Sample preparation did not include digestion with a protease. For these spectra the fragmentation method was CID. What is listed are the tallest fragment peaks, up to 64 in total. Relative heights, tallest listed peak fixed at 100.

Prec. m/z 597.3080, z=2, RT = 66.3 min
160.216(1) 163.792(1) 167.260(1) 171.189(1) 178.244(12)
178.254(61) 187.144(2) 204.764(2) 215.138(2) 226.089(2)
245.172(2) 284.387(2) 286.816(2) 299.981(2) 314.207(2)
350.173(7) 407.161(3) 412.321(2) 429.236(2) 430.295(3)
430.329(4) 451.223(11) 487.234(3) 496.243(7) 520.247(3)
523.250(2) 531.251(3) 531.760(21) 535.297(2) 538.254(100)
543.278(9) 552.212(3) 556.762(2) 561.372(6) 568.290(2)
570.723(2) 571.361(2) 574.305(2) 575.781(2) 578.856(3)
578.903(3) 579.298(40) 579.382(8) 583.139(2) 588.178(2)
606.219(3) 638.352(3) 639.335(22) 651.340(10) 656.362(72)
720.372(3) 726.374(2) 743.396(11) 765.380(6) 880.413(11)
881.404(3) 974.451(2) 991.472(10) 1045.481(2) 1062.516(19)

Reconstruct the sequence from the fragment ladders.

The precursor appears at m/z 597.3080 with charge 2+; its neutral mass is 1192.601 Da.

Beginning at water plus a proton (19.018), read the y ions from the C-terminus:
y? 350.173: +331.155 = a gap, not read here
y? 451.223: +101.050 = T
y? 538.254: +87.031 = S
y? 651.340: +113.086 = L/I
y? 765.380: +114.040 = N
y? 880.413: +115.033 = D
Intact peptide (MH+) less the final y ion: 313.20 = a gap, not read here

Start at 1.007 (a proton) and follow the b series from the N-terminus:
b2 215.138: +214.131 = a gap (could be L/I + T, in either order)
b3 314.207: +99.069 = V
b4 429.236: +115.029 = D
b5 543.278: +114.042 = N
b6 656.362: +113.084 = L/I
b7 743.396: +87.034 = S
b9 991.472: +248.076 = a gap (could be M(+15.99) + T, in either order)
b10 1062.516: +71.044 = A
Spacing between the final b ion and MH+ minus water: 113.08 = L/I

From b 991.472, y 350.173 and the neutral mass: 147.03 = M(+15.99)

From these steps alone: <214.131>VDNLSTM(ox)AL. I and L are not distinguished.

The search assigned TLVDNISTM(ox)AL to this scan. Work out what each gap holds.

Gap 214.131 -> TL (214.132)
Peptide mass: 1192.601 Da (calculated).

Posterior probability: 0.99
Annotated peaks: 538.25 y5; 656.36 b6; 639.34 b6-NH3; 1062.52 b10; 451.22 y4; 880.41 y8; 743.40 b7; 651.34 y6; 991.47 b9; 543.28 b5; 350.17 y3; 765.38 y7; 638.35 b6-H2O; 407.16 STM(ox)A internal; 520.25 y5-H2O; 429.24 b4; 974.45 b9-NH3; 1045.48 b10-NH3; 726.37 b7-NH3; 187.14 a2; 314.21 b3; 215.14 b2